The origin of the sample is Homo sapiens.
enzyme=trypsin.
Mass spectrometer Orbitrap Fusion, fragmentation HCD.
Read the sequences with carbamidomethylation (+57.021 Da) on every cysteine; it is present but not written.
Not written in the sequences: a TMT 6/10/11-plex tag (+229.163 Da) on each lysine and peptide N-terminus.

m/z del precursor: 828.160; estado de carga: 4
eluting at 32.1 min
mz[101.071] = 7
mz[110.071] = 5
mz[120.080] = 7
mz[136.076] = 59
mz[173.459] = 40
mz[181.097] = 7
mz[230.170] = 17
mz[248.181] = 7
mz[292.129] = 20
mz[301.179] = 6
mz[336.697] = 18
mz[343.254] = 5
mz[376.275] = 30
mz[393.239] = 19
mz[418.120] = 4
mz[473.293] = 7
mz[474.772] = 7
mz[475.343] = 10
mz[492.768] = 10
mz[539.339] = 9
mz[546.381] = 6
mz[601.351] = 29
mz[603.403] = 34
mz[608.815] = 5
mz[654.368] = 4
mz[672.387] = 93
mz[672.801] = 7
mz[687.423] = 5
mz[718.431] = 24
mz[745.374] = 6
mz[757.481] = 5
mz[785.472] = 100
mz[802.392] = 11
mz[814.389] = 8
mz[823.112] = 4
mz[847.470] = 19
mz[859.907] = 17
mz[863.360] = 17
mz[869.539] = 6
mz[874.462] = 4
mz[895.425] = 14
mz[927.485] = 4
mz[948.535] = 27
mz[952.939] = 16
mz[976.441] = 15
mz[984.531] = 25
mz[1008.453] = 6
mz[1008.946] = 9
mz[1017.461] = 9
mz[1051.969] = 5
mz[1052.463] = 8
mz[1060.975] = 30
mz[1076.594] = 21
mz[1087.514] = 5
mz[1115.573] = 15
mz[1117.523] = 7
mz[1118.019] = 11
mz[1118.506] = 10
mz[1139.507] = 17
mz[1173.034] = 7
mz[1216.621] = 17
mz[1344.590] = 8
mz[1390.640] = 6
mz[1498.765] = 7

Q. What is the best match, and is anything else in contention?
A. ATAQALYQLSEDADNCITMHEN(deam)GAVK
Posterior probability: 99%

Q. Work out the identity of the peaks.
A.
785.472,b6
672.387,b5
136.076,imm. Y
603.403,y4
1060.975,y17++
376.275,y1
601.351,b4
948.535,b7
984.531,y7
718.431,y5
1076.594,b8
292.129,internal YQ
847.470,y6
859.907,y13++
1216.621,y9
230.170,cleaved tag
952.939,y15++
1115.573,y8
895.425,y14++
1118.019,y18++ M+1
802.392,y12++
492.768,y7++
475.343,y2
1017.461,y16++
1008.946,y16-NH3++
1052.463,y17-NH3++
1117.523,y18++
1173.034,y19-NH3++
101.071,imm. Q
473.293,b3
546.381,y3
1008.453,y16-H2O++
745.374,y11++
110.071,imm. H
608.815,y9++
757.481,a6
1051.969,y17-H2O++

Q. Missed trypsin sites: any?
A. None.